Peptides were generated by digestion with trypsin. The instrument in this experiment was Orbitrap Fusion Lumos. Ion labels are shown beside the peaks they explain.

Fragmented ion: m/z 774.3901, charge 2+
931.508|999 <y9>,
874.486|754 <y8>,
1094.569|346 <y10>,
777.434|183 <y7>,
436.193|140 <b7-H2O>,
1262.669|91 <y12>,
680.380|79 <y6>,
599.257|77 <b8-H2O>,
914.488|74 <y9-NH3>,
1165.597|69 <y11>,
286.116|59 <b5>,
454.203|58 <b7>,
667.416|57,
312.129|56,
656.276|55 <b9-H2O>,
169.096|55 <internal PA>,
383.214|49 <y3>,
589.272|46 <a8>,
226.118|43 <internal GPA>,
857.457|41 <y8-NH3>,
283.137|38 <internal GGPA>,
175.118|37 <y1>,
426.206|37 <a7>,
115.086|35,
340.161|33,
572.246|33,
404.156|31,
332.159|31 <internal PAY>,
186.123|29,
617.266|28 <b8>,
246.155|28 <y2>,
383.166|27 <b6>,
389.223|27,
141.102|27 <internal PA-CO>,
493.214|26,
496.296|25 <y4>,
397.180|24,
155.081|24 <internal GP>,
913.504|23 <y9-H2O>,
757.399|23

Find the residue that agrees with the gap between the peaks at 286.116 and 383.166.
Measured gap 97.050 versus residue mass 97.053: a match to proline (P).

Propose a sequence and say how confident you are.
GGGGGPAYGPPPSLHAR [very strong]

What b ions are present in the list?
b5, b6, b7 and b8.

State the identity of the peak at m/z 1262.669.
What appears at m/z 1262.669 is y12, namely the last 12 residues (PAYGPPPSLHAR), charge 1+.

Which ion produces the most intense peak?
m/z 931.508 is due to y9, that is, the last 9 residues (GPPPSLHAR), charge 1+.